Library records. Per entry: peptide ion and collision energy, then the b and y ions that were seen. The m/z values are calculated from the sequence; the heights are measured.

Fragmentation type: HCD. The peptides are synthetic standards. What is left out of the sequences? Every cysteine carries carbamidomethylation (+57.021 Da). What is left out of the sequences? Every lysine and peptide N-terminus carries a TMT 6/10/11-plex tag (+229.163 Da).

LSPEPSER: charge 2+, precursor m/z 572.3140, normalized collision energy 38
```
(175.119, 0.78) "y_1",
(304.162, 0.04) "y_2",
(343.254, 0.46) "b_1",
(430.286, 0.46) "b_2",
(488.246, 1.00) "y_4",
(527.339, 0.03) "b_3",
(617.289, 0.02) "y_5",
(656.382, 0.97) "b_4",
(714.342, 0.31) "y_6",
(753.434, 0.02) "b_5",
(801.374, 0.42) "y_7",
(840.466, 0.11) "b_6",
(969.509, 0.21) "b_7"
```

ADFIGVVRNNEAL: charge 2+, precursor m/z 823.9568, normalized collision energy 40
```
(132.102, 0.04) "y_1",
(203.139, 0.03) "y_2",
(301.207, 0.22) "b_1",
(416.234, 1.00) "b_2",
(544.327, 0.07) "b_8++",
(563.303, 0.39) "b_3",
(601.348, 0.02) "b_9++",
(658.370, 0.04) "b_10++",
(676.387, 0.20) "b_4",
(716.369, 0.05) "y_6",
(722.891, 0.06) "b_11++",
(733.408, 0.50) "b_5",
(758.409, 0.02) "b_12++",
(815.437, 0.06) "y_7",
(832.477, 0.33) "b_6",
(914.505, 0.02) "y_8",
(931.545, 0.09) "b_7",
(971.527, 0.12) "y_9",
(1084.611, 0.05) "y_10",
(1231.679, 0.25) "y_11",
(1346.706, 0.05) "y_12"
```

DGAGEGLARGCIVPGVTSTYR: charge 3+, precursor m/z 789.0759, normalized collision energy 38
```
(175.119, 1.00) "y_1",
(338.182, 0.16) "y_2",
(345.197, 0.58) "b_1",
(402.219, 0.11) "b_2",
(439.230, 0.05) "y_3",
(440.730, 0.21) "y_8++",
(473.256, 0.16) "b_3",
(526.262, 0.11) "y_4",
(528.785, 0.32) "b_9++",
(530.277, 0.16) "b_4",
(557.296, 0.05) "b_10++",
(627.310, 0.11) "y_5",
(637.311, 0.26) "b_11++",
(659.320, 0.26) "b_5",
(693.854, 0.37) "b_12++",
(716.341, 0.32) "b_6",
(743.388, 0.74) "b_13++",
(783.400, 0.42) "y_7",
(820.425, 0.37) "b_15++",
(829.425, 0.21) "b_7",
(853.954, 0.32) "y_16++",
(869.959, 0.16) "b_16++",
(880.452, 0.74) "y_8",
(900.462, 0.11) "b_8",
(920.483, 0.11) "b_17++",
(979.521, 0.16) "y_9",
(1011.015, 0.47) "y_20++",
(1014.523, 0.05) "b_19++",
(1092.605, 0.05) "y_10",
(1096.054, 0.05) "b_20++",
(1309.657, 0.11) "y_12"
```

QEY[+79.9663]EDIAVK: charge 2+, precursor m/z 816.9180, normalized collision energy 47
```
(330.236, 0.80) "y_4++",
(358.229, 0.95) "b_1",
(376.276, 1.00) "y_1",
(475.344, 0.39) "y_2",
(487.271, 0.79) "b_2",
(546.381, 0.41) "y_3",
(659.465, 0.17) "y_4",
(730.301, 0.12) "b_3",
(774.492, 0.06) "y_5",
(859.344, 0.13) "b_4",
(974.371, 0.77) "b_5",
(1087.455, 0.11) "b_6",
(1158.492, 0.08) "b_7"
```

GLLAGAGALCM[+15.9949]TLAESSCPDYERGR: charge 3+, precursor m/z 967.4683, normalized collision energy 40
```
(175.119, 0.30) "y_1",
(194.624, 0.07) "y_3++",
(232.140, 0.21) "y_2",
(287.192, 0.26) "b_1",
(340.677, 0.65) "y_5++",
(388.242, 0.12) "y_3",
(400.276, 0.42) "b_2",
(446.717, 0.10) "y_7++",
(513.360, 0.42) "b_3",
(526.733, 0.04) "y_8++",
(570.249, 0.04) "y_9++",
(584.397, 0.29) "b_4",
(613.765, 0.08) "y_10++",
(641.418, 0.35) "b_5",
(680.347, 0.31) "y_5",
(712.456, 0.25) "b_6",
(769.477, 0.61) "b_7",
(770.346, 0.06) "y_13++",
(840.514, 1.00) "b_8",
(892.427, 0.08) "y_7",
(953.598, 0.45) "b_9",
(1113.629, 0.10) "b_10"
```

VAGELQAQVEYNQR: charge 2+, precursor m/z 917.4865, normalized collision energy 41
```
(175.119, 0.29) "y_1",
(303.178, 0.12) "y_2",
(329.239, 0.60) "b_1",
(400.276, 0.28) "b_2",
(417.220, 0.07) "y_3",
(457.297, 0.22) "b_3",
(580.284, 0.44) "y_4",
(586.340, 1.00) "b_4",
(699.424, 0.43) "b_5",
(709.326, 0.13) "y_5",
(808.395, 0.11) "y_6",
(827.482, 0.44) "b_6",
(898.520, 0.27) "b_7",
(936.453, 0.08) "y_7",
(1007.490, 0.16) "y_8",
(1026.578, 0.22) "b_8",
(1125.646, 0.04) "b_9",
(1135.549, 0.09) "y_9",
(1248.633, 0.16) "y_10",
(1254.689, 0.03) "b_10",
(1377.676, 0.03) "y_11",
(1434.697, 0.10) "y_12",
(1505.734, 0.18) "y_13"
```

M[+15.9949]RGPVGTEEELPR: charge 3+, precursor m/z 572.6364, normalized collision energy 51
```
(175.119, 1.00) "y_1",
(272.172, 0.80) "y_2",
(377.206, 0.04) "b_1",
(385.256, 0.50) "y_3",
(514.298, 0.39) "y_4",
(643.341, 0.30) "y_5",
(670.352, 0.04) "y_12++",
(772.384, 0.17) "y_6",
(873.431, 0.09) "y_7",
(930.453, 0.31) "y_8",
(1029.521, 0.09) "y_9",
(1126.574, 0.09) "y_10",
(1183.595, 0.09) "y_11"
```

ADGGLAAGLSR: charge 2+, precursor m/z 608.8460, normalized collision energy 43
```
(175.119, 0.82) "y_1",
(262.151, 0.16) "y_2",
(301.207, 0.27) "b_1",
(375.235, 0.05) "y_3",
(416.234, 0.66) "b_2",
(432.257, 0.13) "y_4",
(473.256, 0.08) "b_3",
(503.294, 0.13) "y_5",
(530.277, 0.56) "b_4",
(574.331, 0.12) "y_6",
(643.361, 0.77) "b_5",
(687.415, 0.05) "y_7",
(714.398, 0.60) "b_6",
(744.436, 0.06) "y_8",
(785.435, 0.25) "b_7",
(801.458, 1.00) "y_9",
(842.457, 0.54) "b_8",
(916.485, 0.17) "y_10",
(955.541, 0.04) "b_9"
```

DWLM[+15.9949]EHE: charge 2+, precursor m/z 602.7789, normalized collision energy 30
```
(148.060, 0.03) "y_1",
(285.119, 0.86) "y_2",
(345.197, 0.21) "b_1",
(414.162, 0.17) "y_3",
(529.252, 1.00) "b_6++",
(531.276, 0.14) "b_2",
(561.197, 0.06) "y_4",
(644.361, 0.35) "b_3",
(674.281, 0.02) "y_5",
(791.396, 0.24) "b_4",
(860.361, 0.05) "y_6",
(920.439, 0.51) "b_5",
(1057.497, 0.01) "b_6"
```

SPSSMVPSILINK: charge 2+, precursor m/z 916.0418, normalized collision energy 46
```
(317.202, 0.95) "b_1",
(376.276, 0.63) "y_1",
(490.319, 0.39) "y_2",
(501.287, 0.26) "b_3",
(588.319, 1.00) "b_4",
(603.403, 0.24) "y_3",
(716.487, 0.12) "y_4",
(719.360, 0.80) "b_5",
(818.428, 0.34) "b_6",
(829.571, 0.02) "y_5",
(916.603, 0.02) "y_6",
(1002.513, 0.10) "b_8",
(1013.656, 0.09) "y_7"
```

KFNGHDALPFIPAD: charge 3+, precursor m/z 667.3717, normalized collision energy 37
```
(205.082, 0.06) "y_2",
(294.218, 0.01) "b_1++",
(302.135, 0.55) "y_3",
(415.219, 0.01) "y_4",
(424.773, 0.01) "b_3++",
(453.284, 0.02) "b_4++",
(521.814, 0.09) "b_5++",
(579.327, 1.00) "b_6++",
(587.428, 0.03) "b_1",
(614.846, 0.96) "b_7++",
(671.388, 0.78) "b_8++",
(719.914, 0.09) "b_9++",
(793.448, 0.07) "b_10++",
(848.539, 0.01) "b_3",
(905.561, 0.01) "b_4",
(1157.647, 0.03) "b_6",
(1228.684, 0.02) "b_7",
(1341.768, 0.02) "b_8"
```